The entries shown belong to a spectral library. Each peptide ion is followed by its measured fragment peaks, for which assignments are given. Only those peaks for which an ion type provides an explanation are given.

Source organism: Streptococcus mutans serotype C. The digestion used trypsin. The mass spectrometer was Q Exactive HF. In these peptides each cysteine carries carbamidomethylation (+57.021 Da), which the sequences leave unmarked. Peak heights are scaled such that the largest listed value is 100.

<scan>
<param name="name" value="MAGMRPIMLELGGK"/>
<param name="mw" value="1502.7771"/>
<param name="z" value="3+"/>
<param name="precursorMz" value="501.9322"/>
<masses>104.053 129.102 130.086 143.118 147.112 171.113 175.089 183.149 186.123 187.107 203.084 204.134 211.144 215.137 217.137 228.134 243.133 245.131 260.106 261.155 342.185 345.168 365.199 374.238 416.207 485.272 547.244 584.306 598.349 616.364 622.843 651.355 677.869 686.873 729.390 747.406 757.382 888.414 957.542</masses>
<heights>100.0 55.0 21.4 3.1 34.9 3.0 66.4 3.9 13.8 4.3 18.4 39.1 3.5 5.2 3.2 1.5 6.1 3.1 4.4 73.5 4.1 10.8 4.4 50.0 7.0 7.1 1.5 3.8 4.9 14.9 3.5 70.6 1.8 83.5 8.8 10.7 21.4 6.1 16.7</heights>
<label>"immonium M" "y(1)-H2O" "y(1)-NH3" "LG-CO internal" "y(1)" "LG internal" "a(2)" "PI-CO internal" "y(2)-H2O" "y(2)-NH3" "b(2)" "y(2)" "PI internal" "LE-CO internal" "IM-CO internal" "LGG internal" "LE internal" "IM internal" "b(3)" "y(3)" "PIM internal" "GMR internal" "y(7)-H2O^2" "y(4)" "AGMR internal" "y(5)-H2O" "b(5)" "PIMLE internal" "y(6)-H2O" "y(6)" "y(11)^2" "y(12)^2" "y(13)-H2O^2" "y(13)^2" "y(7)-H2O" "y(7)" "b(7)" "b(8)" "y(9)"</label>
</scan>
Probability correct: 0.99

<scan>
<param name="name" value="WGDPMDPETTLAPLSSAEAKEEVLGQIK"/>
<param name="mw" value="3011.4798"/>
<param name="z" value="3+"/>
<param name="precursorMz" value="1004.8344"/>
<masses>211.144 213.086 227.102 229.099 260.197 280.164 298.176 299.171 310.138 328.149 344.126 359.133 387.222 429.194 445.277 456.187 459.152 542.284 558.360 570.218 587.227 613.321 657.429 702.254 744.897 786.468 849.965 885.481 897.496 915.511 942.026 992.555 1043.074 1114.646 1147.106 1156.128 1213.640 1243.706 1327.663 1401.750 1488.785 1601.884 1680.891 1681.895 1698.926 1769.967 1883.054</masses>
<heights>4.5 6.9 12.5 8.4 6.8 3.4 10.8 4.0 9.7 17.4 72.8 17.9 3.7 7.0 17.6 4.5 16.0 9.8 11.9 4.2 10.2 18.1 5.9 34.1 4.3 9.6 33.8 23.2 3.8 17.4 8.0 8.1 9.8 14.1 4.3 33.7 6.6 10.7 3.6 15.0 17.5 6.1 5.0 7.8 100.0 24.3 5.8</heights>
<label>"PL internal" "DP internal" "PE internal" "PM internal" "y(2)" "PLS-H2O internal" "PLS internal" "LGQ internal" "PET-H2O internal" "PET internal" "DPM internal" "b(3)" "TTLA internal" "PETT internal" "y(4)" "b(4)" "DPMD internal" "PETTL internal" "y(5)" "PMDPE internal" "b(5)" "PETTLA internal" "y(6)" "b(6)" "y(14)^2" "y(7)" "y(16)^2" "y(17)^2" "y(8)-H2O" "y(8)" "y(18)^2" "y(19)^2" "y(20)^2" "y(10)" "y(22)-H2O^2" "y(22)^2" "y(23)^2" "y(11)" "y(25)^2" "y(13)" "y(14)" "y(15)" "y(16)-H2O" "y(16)-NH3" "y(16)" "y(17)" "y(18)"</label>
</scan>
Probability correct: 0.99

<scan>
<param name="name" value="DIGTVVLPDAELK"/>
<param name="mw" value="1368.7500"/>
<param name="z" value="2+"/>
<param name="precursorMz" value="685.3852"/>
<masses>129.102 131.082 147.113 159.076 199.144 201.123 229.117 258.144 260.197 284.123 286.140 314.170 357.211 369.176 387.184 389.236 413.167 460.275 468.245 486.252 567.310 654.348 672.355 785.437 884.508 892.481 983.580 1123.626 1141.637</masses>
<heights>11.7 2.7 4.4 9.8 5.1 100.0 40.1 4.1 13.6 4.5 13.5 3.8 5.0 34.1 15.8 3.8 31.3 25.2 25.3 2.8 3.2 5.1 97.9 57.4 66.0 10.2 25.3 3.7 24.4</heights>
<label>"y(1)-H2O" "GT-CO internal" "y(1)" "GT internal" "VV internal" "a(2)" "b(2)" "a(3)" "y(2)" "PDA internal" "b(3)" "AEL internal" "GTVV internal" "b(4)-H2O" "b(4)" "y(3)" "PDAE internal" "y(4)" "b(5)-H2O" "b(5)" "b(6)-H2O" "y(6)-H2O" "y(6)" "y(7)" "y(8)" "b(9)-H2O" "y(9)" "y(11)-H2O" "y(11)"</label>
</scan>
Probability correct: 0.99